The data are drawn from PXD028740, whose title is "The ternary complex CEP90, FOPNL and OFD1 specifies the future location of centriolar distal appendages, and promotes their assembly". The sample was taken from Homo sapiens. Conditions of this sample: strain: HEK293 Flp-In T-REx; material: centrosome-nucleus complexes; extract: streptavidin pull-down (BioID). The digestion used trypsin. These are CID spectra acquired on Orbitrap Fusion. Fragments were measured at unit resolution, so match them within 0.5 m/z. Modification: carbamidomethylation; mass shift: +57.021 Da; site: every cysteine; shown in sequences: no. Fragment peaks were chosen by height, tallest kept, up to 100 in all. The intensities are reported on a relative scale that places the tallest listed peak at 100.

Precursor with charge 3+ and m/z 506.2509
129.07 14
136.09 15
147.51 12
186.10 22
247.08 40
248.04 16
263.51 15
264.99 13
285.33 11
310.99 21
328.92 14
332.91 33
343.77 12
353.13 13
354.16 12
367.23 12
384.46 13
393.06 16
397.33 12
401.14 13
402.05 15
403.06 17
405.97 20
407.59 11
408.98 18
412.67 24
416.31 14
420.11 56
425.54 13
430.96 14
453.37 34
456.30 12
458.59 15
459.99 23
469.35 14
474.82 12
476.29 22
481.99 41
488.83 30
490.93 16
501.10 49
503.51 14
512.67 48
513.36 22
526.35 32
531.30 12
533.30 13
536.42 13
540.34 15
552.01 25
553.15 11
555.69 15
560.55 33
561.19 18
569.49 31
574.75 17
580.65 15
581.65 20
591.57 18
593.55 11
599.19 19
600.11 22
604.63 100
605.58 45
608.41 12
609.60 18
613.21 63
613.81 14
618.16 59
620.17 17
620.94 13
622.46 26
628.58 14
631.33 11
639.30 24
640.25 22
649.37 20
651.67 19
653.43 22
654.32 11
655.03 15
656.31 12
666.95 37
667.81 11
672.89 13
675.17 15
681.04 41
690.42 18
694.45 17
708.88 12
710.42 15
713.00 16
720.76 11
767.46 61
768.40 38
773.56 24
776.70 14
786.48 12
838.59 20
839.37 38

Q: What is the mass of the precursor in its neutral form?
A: Neutral mass = 3 × (m/z − 1.00728) = 1515.731 Da.

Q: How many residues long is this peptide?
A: Residue count: 14.

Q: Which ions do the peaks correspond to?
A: 613.21 [y12 2+] | 767.46 [y7] | 420.11 [y8 2+] | 512.67 [y10 2+] | 768.40 [y7 13C] | 526.35 [y4] | 569.49 [y11 2+] | 639.30 [y5] | 838.59 [y8] | 694.45 [y13 2+] | 136.09 [immonium Y] | 710.42 [y6] | 384.46 [y7 2+] | 397.33 [y3]

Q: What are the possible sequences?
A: {"EYSNGQAGAIEHLK": "99%"}

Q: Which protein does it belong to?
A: Centrosomal protein of 128 kDa (CEP128, Q6ZU80), residues 67 to 80.